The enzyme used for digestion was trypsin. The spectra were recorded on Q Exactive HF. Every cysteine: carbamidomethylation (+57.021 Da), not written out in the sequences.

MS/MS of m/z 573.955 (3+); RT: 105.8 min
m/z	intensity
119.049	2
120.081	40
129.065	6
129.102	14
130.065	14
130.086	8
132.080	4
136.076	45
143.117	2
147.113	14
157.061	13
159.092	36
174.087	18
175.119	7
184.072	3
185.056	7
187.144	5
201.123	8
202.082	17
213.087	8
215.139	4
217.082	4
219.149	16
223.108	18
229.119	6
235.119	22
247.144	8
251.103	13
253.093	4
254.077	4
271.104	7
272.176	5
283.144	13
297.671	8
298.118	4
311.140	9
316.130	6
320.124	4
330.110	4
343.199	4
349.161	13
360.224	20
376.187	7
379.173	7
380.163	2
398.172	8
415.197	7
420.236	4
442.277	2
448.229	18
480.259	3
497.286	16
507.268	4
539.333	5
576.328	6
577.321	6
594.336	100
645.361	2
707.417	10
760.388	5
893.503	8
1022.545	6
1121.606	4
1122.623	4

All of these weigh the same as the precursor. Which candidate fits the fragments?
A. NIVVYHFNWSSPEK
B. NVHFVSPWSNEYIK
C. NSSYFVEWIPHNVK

It's C: NSSYFVEWIPHNVK. Matched b and y ions by option: 1 for A, 1 for B and 10 for C.

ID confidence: 99%
Interpreted peaks:
mz,ion
120.08,immonium F
129.10,y1-H2O
130.09,y1-NH3
136.08,immonium Y
147.11,y1
159.09,immonium W
174.09,a2
184.07,b2-H2O
185.06,b2-NH3
201.12,internal VE-CO
202.08,b2
219.15,internal FV-CO
223.11,internal SY-CO
229.12,internal VE
235.12,internal PH
247.14,internal FV
251.10,internal SY
271.10,b3-H2O
283.14,internal YF-CO
297.67,y5++
298.12,internal EW-H2O
311.14,internal YF
316.13,internal EW
343.20,y3-NH3
349.16,internal PHN
360.22,y3
376.19,internal FVE
380.16,internal SYF-H2O
398.17,internal SYF
415.20,internal VEW
448.23,internal PHNV
480.26,y4-NH3
497.29,y4
594.34,y5
707.42,y6
893.50,y7
1022.55,y8
1121.61,y9